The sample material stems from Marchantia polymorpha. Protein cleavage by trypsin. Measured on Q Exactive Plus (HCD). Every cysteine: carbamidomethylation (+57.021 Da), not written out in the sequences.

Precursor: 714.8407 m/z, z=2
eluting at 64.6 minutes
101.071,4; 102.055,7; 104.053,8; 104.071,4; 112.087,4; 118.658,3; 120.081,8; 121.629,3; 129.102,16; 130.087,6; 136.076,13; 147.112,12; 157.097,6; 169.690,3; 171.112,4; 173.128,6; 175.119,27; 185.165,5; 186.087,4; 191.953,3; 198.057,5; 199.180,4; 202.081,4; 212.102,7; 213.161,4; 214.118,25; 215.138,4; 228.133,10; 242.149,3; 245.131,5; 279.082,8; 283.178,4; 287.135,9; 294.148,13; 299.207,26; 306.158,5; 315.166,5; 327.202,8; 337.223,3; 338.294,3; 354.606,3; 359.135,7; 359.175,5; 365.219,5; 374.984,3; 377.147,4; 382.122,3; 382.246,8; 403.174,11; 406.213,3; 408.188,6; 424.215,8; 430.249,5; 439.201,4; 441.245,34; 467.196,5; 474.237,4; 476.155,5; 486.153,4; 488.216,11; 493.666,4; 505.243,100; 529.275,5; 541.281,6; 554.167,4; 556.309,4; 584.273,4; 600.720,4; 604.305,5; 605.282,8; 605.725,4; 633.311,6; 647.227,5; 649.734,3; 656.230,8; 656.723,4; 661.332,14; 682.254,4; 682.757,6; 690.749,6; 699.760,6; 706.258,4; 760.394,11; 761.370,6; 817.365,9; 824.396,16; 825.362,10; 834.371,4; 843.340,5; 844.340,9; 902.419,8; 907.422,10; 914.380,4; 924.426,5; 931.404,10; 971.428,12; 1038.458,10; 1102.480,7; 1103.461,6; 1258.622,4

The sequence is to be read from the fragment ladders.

At charge 2+, a precursor m/z of 714.8407 gives a neutral mass of 1427.667 Da.

y series, read from the C-terminus, beginning at water plus a proton (19.018):
y1 147.112: +128.094 = K
y2 294.148: +147.036 = M(+15.99)
y3 408.188: +114.040 = N
y4 505.243: +97.055 = P
y5 604.305: +99.062 = V
y6 661.332: +57.027 = G
y7 824.396: +163.064 = Y
y8 971.428: +147.032 = M(+15.99)
y9 1102.480: +131.052 = M
Between the last y ion and the whole peptide (MH+): 326.19 = a gap that this step does not resolve

Reading from the N-terminal end, the b series starts at a proton (1.007):
b 157.097: +156.090 = perhaps R, or G + V (order unknown)
b 214.118: +57.021 = G
b 327.202: +113.084 = L/I
b 605.282: +278.080 = perhaps D + Y, or M + M(+15.99) (order unknown)
b 825.362: +220.080 = perhaps G + Y (order unknown)
b 924.426: +99.064 = V

Together the steps give [gap 156.090]GLMM(ox)YGVPNM(ox)K, with each open stretch written as its mass. L is written for L/I.

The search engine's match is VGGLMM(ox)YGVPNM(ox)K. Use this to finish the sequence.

156.090 Da is VG, whose residues add up to 156.090.
Calculated mass 1427.661 Da; observed 1427.667 Da.

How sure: high
Fragment assignments:
* 147.112 = y(1)
* 294.148 = y(2)
* 408.188 = y(3)
* 505.243 = y(4)
* 604.305 = y(5)
* 661.332 = y(6)
* 824.396 = y(7)
* 971.428 = y(8)
* 1102.480 = y(9)
* 157.097 = b(2)
* 214.118 = b(3)
* 327.202 = b(4)
* 605.282 = b(6)
* 825.362 = b(8)
* 924.426 = b(9)
* 130.087 = y(1)-NH3
* 441.245 = y(4)-CH4SO
* 488.216 = y(4)-NH3
* 760.394 = y(7)-CH4SO
* 541.281 = b(6)-CH4SO
* 129.102 = a(2)
* 299.207 = a(4)
* 228.133 = int. GGL
* 359.135 = int. PNM(ox)
* 359.175 = int. GGLM
* 467.196 = int. M(ox)YGV
* 104.053 = immonium M
* 136.076 = immonium Y